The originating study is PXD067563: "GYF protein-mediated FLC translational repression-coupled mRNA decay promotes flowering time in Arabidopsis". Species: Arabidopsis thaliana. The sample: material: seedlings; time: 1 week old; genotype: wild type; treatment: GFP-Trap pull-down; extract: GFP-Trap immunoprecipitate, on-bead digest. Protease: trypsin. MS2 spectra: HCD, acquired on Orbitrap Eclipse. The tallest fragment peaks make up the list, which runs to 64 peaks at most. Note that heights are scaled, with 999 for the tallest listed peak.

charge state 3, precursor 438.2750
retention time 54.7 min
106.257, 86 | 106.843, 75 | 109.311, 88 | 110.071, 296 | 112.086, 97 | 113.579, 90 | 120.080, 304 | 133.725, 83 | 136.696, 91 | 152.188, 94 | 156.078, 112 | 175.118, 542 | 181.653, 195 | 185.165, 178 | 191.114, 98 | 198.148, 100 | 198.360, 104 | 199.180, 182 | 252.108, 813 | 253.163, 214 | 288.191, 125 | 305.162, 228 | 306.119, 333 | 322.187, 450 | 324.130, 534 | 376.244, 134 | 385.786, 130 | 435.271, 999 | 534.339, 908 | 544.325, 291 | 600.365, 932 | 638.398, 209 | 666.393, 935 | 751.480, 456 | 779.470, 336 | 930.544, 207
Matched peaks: y3 = 435.271; b6 = 666.393; y10^2 = 600.365; y4 = 534.339; y1 = 175.118; a7 = 751.480; y2 = 322.187; b7 = 779.470; F immonium = 120.080; y2-17 = 305.162; a6 = 638.398; y8 = 930.544; a2 = 199.180; R-17 immonium = 112.086
Candidates, best first:
* ILRPEGIVIFR: high, 99%
Formula: C62H105N17O14; Mass error: +0.4 ppm; Matched intensity: 61%; Cleavages seen: 7 of 10; From protein: Probable methyltransferase PMT14 (At4g18030, Q94EJ6); Protein positions: 550-560; Species: Arabidopsis thaliana